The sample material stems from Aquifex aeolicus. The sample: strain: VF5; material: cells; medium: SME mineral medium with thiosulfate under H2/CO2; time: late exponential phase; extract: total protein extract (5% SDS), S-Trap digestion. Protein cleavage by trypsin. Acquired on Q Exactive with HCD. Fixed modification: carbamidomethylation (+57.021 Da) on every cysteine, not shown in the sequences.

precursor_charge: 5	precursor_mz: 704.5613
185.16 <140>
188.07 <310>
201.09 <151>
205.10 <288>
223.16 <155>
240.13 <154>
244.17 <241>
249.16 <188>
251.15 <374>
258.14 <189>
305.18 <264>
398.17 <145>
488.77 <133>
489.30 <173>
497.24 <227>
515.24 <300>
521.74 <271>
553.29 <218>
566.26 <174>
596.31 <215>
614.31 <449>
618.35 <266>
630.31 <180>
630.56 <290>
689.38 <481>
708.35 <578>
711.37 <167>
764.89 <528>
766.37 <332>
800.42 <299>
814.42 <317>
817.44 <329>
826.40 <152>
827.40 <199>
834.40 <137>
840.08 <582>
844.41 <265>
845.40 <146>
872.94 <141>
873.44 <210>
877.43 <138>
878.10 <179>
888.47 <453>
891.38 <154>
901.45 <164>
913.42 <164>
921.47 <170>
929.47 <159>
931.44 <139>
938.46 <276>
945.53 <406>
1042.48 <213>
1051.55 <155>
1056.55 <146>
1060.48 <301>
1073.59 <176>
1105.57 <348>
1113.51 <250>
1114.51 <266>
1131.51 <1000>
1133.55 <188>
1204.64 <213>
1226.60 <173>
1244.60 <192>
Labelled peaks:
840.08  b23+++
708.35  b14++
764.89  b15++
689.38  y7
888.47  y9
614.31  y12-NH3++
251.15  b2
766.37  b7
817.44  y8
814.42  b16++
800.42  y8-NH3
618.35  y6
305.18  y3
873.44  y16++ M+1
489.30  y5
901.45  b25+++
223.16  a2
872.94  y16++
First choice: HLGETIDIHGGGLDLVFPHHENEIAQAEAITGK
P(correct): 0.90
Other contenders: none close
Modifications: none
Molecular formula: C155H240N44O50
Intensity explained: 37%
Bonds covered: 13 of 32
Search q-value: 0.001
Neutral mass: 3517.770 Da
Order taken from the database: H1-L2, G3-D7, I8-D14, P18-E23, A29-I30, T31-K33